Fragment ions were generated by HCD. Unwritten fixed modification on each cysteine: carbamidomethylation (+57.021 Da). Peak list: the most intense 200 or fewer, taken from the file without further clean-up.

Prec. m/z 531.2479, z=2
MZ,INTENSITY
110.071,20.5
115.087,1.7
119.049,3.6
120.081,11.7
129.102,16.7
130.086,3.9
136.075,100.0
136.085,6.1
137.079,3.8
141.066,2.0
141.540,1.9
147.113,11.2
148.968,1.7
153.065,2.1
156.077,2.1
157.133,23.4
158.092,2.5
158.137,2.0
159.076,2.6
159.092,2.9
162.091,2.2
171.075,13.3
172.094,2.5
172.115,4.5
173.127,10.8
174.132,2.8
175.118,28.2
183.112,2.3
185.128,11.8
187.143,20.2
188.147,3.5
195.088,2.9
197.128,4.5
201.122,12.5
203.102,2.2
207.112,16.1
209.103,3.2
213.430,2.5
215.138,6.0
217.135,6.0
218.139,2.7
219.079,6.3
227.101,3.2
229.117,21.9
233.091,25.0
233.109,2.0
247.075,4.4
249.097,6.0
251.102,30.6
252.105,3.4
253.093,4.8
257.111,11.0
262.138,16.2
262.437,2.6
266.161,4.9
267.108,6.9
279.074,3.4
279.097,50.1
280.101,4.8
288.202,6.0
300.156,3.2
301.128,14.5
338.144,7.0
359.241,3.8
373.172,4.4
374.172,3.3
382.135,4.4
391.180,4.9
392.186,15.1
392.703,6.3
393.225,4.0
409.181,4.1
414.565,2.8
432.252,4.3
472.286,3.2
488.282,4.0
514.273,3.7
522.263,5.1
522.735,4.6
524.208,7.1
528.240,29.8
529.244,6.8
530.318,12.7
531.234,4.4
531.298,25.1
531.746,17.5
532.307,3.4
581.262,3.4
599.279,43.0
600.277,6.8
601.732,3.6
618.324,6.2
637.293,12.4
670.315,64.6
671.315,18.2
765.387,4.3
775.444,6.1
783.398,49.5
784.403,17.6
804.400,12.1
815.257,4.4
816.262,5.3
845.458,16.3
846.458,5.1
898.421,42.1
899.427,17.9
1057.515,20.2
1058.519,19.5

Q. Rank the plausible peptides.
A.
1. YDLAAHEDK	very strong

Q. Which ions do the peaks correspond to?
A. 110.071 [immonium H] | 129.102 [y1-H2O] | 130.086 [y1-NH3] | 136.075 [immonium Y] | 137.079 [immonium Y+i] | 147.113 [y1] | 157.133 [int(LA-CO)] | 158.137 [int(LA-CO)+i] | 185.128 [int(LA)] | 201.122 [int(DL-CO)] | 209.103 [int(AH)] | 229.117 [int(DL)] | 249.097 [int(HE-H2O)] | 251.102 [a2] | 252.105 [a2+i] | 262.138 [y2] | 267.108 [int(HE)] | 279.097 [b2] | 280.101 [b2+i] | 300.156 [int(DLA)] | 338.144 [int(AHE)] | 373.172 [y3-H2O] | 382.135 [int(HED)] | 391.180 [y3] | 393.225 [int(LAAH)] | 409.181 [int(AAHE)] | 522.735 [precursor-NH3(2+)] | 528.240 [y4] | 529.244 [y4+i] | 581.262 [y5-H2O] | 599.279 [y5] | 600.277 [y5+i] | 670.315 [y6] | 671.315 [y6+i] | 765.387 [y7-H2O] | 783.398 [y7] | 784.403 [y7+i] | 898.421 [y8] | 899.427 [y8+i]